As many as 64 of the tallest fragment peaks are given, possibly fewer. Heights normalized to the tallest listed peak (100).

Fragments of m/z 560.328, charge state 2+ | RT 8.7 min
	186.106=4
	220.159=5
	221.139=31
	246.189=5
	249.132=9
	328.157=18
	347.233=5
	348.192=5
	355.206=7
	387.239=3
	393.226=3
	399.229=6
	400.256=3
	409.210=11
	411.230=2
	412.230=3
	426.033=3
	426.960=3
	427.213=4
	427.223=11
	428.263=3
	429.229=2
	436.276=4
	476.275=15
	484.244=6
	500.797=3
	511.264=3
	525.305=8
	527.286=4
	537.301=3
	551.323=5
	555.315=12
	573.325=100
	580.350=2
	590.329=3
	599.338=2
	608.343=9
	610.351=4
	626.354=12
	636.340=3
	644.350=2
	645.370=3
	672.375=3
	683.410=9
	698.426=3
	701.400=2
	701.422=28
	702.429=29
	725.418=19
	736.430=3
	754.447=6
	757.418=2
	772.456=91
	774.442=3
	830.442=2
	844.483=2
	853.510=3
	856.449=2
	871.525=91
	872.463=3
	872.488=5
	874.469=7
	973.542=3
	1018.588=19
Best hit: TFVAKPETVK, probability 0.99
Mods: none
Calculated monoisotopic mass: 1118.6336 Da
Matched intensity: 61%
Annotation:
y3: 347.233
b3: 348.192
int. PETV: 427.223
b8-17^2: 429.229
y4: 476.275
y9-18^2: 500.797
parent-18^2: 551.323
y5-18: 555.315
y5: 573.325
y6-18: 683.410
y6: 701.422
y7-18: 754.447
y7: 772.456
y8-18: 853.510
b8-18: 856.449
y8: 871.525
b8: 874.469
b9: 973.542
y9: 1018.588

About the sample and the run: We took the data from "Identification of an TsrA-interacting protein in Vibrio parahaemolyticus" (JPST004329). The study asks how the small protein TsrA represses the type III secretion system 2 regulator VtrB in Vibrio parahaemolyticus. His-tagged TsrA on Ni-NTA beads was incubated with bacterial lysate, and a co-purifying band of about 17 kDa was cut from an SDS-PAGE gel and identified by LC-MS/MS. Recorded for this sample: organism: Vibrio parahaemolyticus; strain: RIMD2210633. The proteins had been digested by trypsin.